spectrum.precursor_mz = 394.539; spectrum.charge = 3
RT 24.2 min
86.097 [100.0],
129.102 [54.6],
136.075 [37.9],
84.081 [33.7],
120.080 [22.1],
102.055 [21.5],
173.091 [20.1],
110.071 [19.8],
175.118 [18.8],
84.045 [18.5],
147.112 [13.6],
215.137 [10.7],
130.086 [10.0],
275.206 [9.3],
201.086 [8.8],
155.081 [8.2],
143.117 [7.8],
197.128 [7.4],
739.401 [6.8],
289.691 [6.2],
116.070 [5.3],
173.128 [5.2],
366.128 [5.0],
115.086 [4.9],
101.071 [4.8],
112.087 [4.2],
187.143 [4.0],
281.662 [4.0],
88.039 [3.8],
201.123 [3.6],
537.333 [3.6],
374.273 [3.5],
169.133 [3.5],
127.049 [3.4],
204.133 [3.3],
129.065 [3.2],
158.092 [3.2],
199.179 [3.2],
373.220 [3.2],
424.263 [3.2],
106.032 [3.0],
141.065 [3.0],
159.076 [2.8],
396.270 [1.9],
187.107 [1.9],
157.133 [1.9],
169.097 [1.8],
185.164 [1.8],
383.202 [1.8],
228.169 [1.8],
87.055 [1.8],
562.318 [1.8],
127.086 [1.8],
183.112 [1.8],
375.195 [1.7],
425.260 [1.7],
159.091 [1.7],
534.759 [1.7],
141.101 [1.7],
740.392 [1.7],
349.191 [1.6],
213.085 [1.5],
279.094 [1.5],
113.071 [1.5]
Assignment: AEELSDYVKK [99%]
Elemental formula: C52H84N12O19 | Theoretical neutral mass: 1180.5976 Da | Intensity explained: 63% | Bond coverage: 6 of 9 | Organism: Phaeodactylum tricornutum | Observed mass: 1180.595 Da
Interpreted peaks:
- imm L/I, 86.097
- y1-H2O, 129.102
- imm Y, 136.075
- imm K-NH3, 84.081
- imm E, 102.055
- a2, 173.091
- imm E-H2O, 84.045
- y1, 147.112
- y1-NH3, 130.086
- y2, 275.206
- b2, 201.086
- y6, 739.401
- SDY internal, 366.128
- imm D, 88.039
- y4, 537.333
- y3, 374.273

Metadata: Organism of origin: Phaeodactylum tricornutum. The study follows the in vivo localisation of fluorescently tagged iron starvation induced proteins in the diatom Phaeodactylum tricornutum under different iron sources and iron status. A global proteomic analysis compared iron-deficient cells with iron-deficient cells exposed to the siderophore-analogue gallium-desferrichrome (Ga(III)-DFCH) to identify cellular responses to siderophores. Sample conditions: material: cells. Enzymatic digestion was performed using trypsin. What were the spectra measured on? Q Exactive Plus.